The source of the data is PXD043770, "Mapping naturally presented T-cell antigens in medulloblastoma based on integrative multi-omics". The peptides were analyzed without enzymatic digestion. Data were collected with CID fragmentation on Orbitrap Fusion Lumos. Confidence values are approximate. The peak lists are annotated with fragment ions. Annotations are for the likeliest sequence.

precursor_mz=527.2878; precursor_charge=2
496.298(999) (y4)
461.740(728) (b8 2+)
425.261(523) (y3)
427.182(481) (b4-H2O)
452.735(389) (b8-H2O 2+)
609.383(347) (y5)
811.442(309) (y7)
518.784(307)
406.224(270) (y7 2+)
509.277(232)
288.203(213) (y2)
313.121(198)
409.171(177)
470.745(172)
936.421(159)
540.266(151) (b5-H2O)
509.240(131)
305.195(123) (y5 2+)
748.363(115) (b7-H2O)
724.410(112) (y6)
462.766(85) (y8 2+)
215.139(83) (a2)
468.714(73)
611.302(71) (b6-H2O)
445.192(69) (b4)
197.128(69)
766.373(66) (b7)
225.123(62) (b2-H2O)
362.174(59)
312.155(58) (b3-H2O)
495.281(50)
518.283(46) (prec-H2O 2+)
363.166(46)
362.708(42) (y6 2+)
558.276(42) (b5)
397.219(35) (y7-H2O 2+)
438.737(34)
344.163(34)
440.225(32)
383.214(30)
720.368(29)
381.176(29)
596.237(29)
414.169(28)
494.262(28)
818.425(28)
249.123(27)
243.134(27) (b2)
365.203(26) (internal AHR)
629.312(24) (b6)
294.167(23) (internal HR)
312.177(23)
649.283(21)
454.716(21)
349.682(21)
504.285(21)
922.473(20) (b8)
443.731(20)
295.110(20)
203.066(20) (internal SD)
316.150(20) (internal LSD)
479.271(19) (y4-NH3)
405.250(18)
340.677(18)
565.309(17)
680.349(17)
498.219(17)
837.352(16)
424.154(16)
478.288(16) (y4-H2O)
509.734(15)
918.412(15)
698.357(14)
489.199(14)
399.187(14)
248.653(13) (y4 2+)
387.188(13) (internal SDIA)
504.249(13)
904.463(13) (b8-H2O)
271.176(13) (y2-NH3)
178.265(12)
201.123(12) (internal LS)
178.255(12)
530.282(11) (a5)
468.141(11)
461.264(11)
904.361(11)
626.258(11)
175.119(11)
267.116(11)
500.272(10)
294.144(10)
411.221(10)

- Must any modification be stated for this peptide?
  No, none to report.

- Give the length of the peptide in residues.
  Its length is 9 residues.

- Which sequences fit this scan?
  ELSDIAHRI (99%)